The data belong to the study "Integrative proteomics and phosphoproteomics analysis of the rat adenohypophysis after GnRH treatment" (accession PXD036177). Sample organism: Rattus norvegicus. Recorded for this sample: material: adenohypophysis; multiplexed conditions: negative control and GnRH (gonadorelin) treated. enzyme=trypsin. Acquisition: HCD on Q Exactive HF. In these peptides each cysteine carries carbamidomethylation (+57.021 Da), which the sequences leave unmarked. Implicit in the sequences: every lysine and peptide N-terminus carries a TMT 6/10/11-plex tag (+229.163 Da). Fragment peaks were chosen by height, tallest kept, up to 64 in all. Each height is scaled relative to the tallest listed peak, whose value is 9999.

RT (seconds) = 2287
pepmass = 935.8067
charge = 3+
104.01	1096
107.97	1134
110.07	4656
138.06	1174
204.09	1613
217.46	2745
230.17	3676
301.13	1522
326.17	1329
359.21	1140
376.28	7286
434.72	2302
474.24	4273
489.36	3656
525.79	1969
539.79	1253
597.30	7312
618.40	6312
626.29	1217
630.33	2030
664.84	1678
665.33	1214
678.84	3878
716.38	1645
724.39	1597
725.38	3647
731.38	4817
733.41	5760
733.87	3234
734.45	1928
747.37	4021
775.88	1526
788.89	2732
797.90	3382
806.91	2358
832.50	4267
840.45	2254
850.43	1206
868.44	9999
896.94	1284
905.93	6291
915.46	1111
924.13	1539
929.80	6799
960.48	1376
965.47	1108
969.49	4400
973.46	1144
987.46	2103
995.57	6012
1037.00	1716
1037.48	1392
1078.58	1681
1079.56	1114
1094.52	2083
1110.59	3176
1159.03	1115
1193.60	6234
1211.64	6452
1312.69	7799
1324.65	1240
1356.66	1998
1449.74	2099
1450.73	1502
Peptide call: EN[+0.9840]GVTHPIDYHTTDYVDEIK
Chance of being right: 99%
Elemental formula: C119[13C]8H191N27[15N]2O42 | Precursor mass error: +2.6 ppm | Intensity explained: 79% | Backbone bonds with an ion: 16 of 19 | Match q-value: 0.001 | Source protein: Synaptic vesicle membrane protein VAT-1 homolog (Vat1, Q3MIE4) | Neutral mass: 2804.398 Da
Peaks accounted for: H immonium at 110.07; intact tag at 230.17; internal-YH at 301.13; internal-PID at 326.17; b1 at 359.21; y1 at 376.28; b6++ at 434.72; b2 at 474.24; y2 at 489.36; b8++ at 539.79; b9++ at 597.30; y3 at 618.40; internal-PIDYH at 626.29; b4 at 630.33; b10++ at 678.84; y10-H2O++ at 716.38; y10++ at 725.38; b5 at 731.38; b11++ at 747.37; b12-H2O++ at 788.89; b12++ at 797.90; y11++ at 806.91; y5 at 832.50; a6 at 840.45; b6-H2O at 850.43; b6 at 868.44; b14++ at 905.93; p-H2O+++ at 929.80; y14-H2O++ at 960.48; y14++ at 969.49; b15++ at 987.46; y6 at 995.57; b8 at 1078.58; b17++ at 1094.52; y7 at 1110.59; b18++ at 1159.03; b9 at 1193.60; y8 at 1211.64; y9 at 1312.69; b10 at 1356.66; y10 at 1449.74